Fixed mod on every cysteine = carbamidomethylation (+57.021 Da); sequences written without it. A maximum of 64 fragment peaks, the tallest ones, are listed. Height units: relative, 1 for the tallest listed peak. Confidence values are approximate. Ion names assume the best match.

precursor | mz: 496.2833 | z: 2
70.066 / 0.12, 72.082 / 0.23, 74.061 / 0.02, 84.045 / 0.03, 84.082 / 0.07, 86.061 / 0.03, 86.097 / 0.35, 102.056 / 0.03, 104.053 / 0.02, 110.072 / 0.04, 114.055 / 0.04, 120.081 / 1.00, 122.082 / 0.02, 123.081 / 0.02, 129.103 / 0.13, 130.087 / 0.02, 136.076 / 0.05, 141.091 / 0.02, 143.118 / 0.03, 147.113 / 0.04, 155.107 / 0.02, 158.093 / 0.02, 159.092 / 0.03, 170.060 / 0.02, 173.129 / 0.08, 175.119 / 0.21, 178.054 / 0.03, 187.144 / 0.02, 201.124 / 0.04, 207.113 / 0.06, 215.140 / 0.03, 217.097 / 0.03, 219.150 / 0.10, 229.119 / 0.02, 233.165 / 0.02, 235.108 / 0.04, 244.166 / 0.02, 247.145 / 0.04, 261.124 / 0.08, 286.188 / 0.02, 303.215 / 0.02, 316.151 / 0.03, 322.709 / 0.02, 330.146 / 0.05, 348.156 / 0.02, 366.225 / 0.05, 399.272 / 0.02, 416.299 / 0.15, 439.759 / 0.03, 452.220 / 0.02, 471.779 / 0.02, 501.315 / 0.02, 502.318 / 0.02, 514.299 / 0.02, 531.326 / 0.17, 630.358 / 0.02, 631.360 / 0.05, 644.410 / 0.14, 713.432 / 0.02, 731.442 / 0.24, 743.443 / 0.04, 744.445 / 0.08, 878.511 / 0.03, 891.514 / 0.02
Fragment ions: {"84.082": "imm K-NH3", "86.061": "a1", "86.097": "imm L/I", "114.055": "b1", "120.081": "imm F", "158.093": "y1-NH3", "173.129": "internal-SL-CO", "175.119": "y1", "201.124": "internal-SL", "207.113": "internal-FS-CO", "217.097": "internal-FS-H2O", "229.119": "internal-LD", "235.108": "internal-FS", "261.124": "b2", "286.188": "y2-NH3", "303.215": "y2", "316.151": "internal-SLD", "322.709": "y5++", "330.146": "b3-H2O", "348.156": "b3", "366.225": "y6++", "399.272": "y3-NH3", "416.299": "y3", "439.759": "y7++", "514.299": "y4-NH3", "531.326": "y4", "644.410": "y5", "713.432": "y6-H2O", "731.442": "y6", "878.511": "y7"}
Peptide: (ac)-AFSLDLKR
Confidence: 0.99
PTMs: acetylation on the N-terminus
Calculated mass: 990.5498 Da
Error: +2.2 ppm
Matched intensity: 68%
Precursor neutral mass: 990.552 Da
Order not fixed by the main ion series: none

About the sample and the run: Peptides were generated by digestion with trypsin. Instrument = Q Exactive; fragmentation = HCD.